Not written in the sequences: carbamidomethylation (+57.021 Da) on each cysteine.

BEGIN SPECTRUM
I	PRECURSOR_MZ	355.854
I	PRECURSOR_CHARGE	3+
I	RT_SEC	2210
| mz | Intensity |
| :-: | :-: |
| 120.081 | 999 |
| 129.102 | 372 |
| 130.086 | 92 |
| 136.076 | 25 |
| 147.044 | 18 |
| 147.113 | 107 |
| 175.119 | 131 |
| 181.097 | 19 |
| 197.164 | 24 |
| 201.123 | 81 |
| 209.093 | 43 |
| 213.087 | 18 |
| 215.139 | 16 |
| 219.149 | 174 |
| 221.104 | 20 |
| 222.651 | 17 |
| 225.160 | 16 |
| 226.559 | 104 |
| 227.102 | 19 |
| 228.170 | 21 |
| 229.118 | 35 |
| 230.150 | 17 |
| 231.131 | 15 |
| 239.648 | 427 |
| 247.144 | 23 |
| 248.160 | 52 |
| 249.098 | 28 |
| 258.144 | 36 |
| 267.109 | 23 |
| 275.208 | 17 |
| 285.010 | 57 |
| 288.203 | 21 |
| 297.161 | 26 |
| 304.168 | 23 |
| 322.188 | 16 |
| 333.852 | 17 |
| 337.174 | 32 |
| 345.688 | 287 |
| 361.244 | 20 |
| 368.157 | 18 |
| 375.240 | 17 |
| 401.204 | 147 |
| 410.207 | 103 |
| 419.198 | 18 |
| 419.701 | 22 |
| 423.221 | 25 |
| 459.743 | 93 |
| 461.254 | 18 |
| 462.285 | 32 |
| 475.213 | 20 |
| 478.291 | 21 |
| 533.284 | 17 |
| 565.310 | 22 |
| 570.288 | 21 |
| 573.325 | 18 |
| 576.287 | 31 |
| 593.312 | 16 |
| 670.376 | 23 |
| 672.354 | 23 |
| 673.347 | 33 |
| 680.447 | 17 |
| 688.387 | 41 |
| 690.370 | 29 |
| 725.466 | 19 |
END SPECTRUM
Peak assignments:
175.119,y1
478.291,y3
239.648,y3++
593.312,y4
297.161,y4++
690.370,y5
345.688,y5++
410.207,y6++
459.743,y7++
247.144,b2
576.287,y4-NH3
672.354,y5-H2O
673.347,y5-NH3
337.174,y5-NH3++
401.204,y6-H2O++
219.149,a2
201.123,VE-CO internal
209.093,EP-H2O internal
213.087,PD internal
227.102,EP internal
229.118,VE internal
120.081,immonium F
What it could be:
#1 FVEPDFRR, probability 99%
Formula: C49H72N14O13
Calculated monoisotopic mass: 1064.5403 Da
Share of listed intensity explained: 64%
Backbone bonds with an ion: 6 of 7
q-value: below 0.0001
Observed mass: 1064.540 Da
Peptide ends: one end was not made by the enzyme

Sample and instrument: Sample source (organism): Fervidobacterium pennivorans DSM 9078. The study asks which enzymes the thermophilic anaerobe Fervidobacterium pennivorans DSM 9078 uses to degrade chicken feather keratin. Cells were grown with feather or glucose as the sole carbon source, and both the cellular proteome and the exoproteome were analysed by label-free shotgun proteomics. The sample: strain: DSM 9078; genome: CP003260. Digestion of the proteins employed trypsin. Instrument for these spectra: Orbitrap Exploris 480.